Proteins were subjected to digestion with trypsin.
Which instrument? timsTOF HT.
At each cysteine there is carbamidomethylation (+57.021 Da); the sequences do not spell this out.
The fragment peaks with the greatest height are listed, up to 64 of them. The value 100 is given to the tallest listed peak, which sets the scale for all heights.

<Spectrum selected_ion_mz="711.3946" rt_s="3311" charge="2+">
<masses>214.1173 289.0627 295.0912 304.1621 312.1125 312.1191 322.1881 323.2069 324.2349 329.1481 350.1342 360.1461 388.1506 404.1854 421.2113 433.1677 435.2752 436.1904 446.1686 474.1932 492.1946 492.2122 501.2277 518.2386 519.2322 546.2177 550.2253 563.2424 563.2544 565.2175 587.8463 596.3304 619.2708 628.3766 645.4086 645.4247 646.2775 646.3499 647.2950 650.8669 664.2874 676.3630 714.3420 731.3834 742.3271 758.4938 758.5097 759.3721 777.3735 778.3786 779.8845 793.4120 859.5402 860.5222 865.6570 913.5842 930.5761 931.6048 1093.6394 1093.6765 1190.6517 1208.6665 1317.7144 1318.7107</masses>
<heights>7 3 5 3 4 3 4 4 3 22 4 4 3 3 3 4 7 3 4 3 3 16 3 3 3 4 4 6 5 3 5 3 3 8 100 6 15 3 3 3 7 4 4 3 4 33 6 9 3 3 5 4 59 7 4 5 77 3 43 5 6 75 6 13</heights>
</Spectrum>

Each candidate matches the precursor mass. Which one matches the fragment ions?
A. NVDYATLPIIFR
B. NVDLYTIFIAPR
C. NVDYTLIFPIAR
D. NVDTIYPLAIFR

NVDYATLPIIFR, candidate A.

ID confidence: 99%
Fragment ions: b2+ at 214.1173, b3-NH3+ at 312.1191, y2+ at 322.1881, b3+ at 329.1481, internal-DYA at 350.1342, y3+ at 435.2752, b4-H2O+ at 474.1932, b4+ at 492.2122, b5-NH3+ at 546.2177, b5+ at 563.2424, y10-NH3++ at 596.3304, y5-NH3+ at 628.3766, y5+ at 645.4086, b6-H2O+ at 646.2775, b6+ at 664.2874, y6+ at 758.4938, b7-H2O+ at 759.3721, b7+ at 777.3735, y7+ at 859.5402, y8+ at 930.5761, y9+ at 1093.6394, y10-H2O+ at 1190.6517, y10+ at 1208.6665